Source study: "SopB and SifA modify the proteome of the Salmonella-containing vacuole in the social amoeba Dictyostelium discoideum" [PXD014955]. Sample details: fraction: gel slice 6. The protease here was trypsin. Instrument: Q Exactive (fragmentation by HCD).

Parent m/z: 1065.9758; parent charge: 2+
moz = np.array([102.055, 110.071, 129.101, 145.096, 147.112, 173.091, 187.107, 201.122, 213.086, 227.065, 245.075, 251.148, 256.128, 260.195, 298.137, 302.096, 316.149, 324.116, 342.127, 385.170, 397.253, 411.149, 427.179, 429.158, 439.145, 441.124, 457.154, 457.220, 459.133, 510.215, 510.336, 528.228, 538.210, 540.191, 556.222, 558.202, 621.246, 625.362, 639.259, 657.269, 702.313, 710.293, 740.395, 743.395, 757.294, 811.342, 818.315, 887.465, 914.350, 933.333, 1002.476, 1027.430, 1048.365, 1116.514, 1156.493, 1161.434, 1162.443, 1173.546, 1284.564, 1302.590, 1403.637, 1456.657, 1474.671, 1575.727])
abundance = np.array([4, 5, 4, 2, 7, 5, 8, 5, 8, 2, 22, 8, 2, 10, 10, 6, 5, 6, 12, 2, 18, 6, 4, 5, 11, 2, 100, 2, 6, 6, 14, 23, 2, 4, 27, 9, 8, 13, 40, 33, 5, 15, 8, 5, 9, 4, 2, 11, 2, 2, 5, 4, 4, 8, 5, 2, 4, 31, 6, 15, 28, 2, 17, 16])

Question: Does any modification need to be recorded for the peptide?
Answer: Yes. Mods: cyclisation to pyroglutamate on the N-terminus.

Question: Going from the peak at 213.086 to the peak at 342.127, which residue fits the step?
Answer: Spacing 129.041 -> glutamate (E), residue mass 129.043.

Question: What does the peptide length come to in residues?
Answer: 19 residues.

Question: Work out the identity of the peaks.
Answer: 147.11 y_1, 260.20 y_2, 397.25 y_3, 510.34 y_4, 625.36 y_5, 740.40 y_6, 887.47 y_7, 1002.48 y_8, 1173.55 y_10, 1302.59 y_11, 1403.64 y_12, 1474.67 y_13, 1575.73 y_14, 213.09 b_2, 342.13 b_3, 457.15 b_4, 556.22 b_5, 657.27 b_6, 129.10 y_1-H2O, 1456.66 y_13-H2O, 324.12 b_3-H2O, 439.15 b_4-H2O, 538.21 b_5-H2O, 639.26 b_6-H2O, 710.29 b_7-H2O, 811.34 b_8-H2O, 429.16 a_4, 528.23 a_5, 145.10 int TA-CO, 173.09 int TA, 201.12 int VT, 227.07 int ED-H2O, 245.08 int ED, 251.15 int LH, 298.14 int DVT-H2O, 316.15 int DVT, 102.06 Imm-E, 110.07 Imm-H

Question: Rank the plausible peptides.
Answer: [Gln->pyro-Glu]-QTEDVTATEGNDFDDLHLK
Probability: 99%
Other contenders: -

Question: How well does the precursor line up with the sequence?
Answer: The theoretical m/z is 1065.9767, which gives an error of -0.9 ppm.

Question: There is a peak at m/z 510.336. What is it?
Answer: The ion y_4 accounts for m/z 510.336: the last 4 residues (LHLK), charge 1+.

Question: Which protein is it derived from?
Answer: Probable ATP-dependent RNA helicase ddx6 (ddx6, Q54E49, Dictyostelium discoideum), residues 39 to 57.

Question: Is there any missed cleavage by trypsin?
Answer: Missed sites: 0.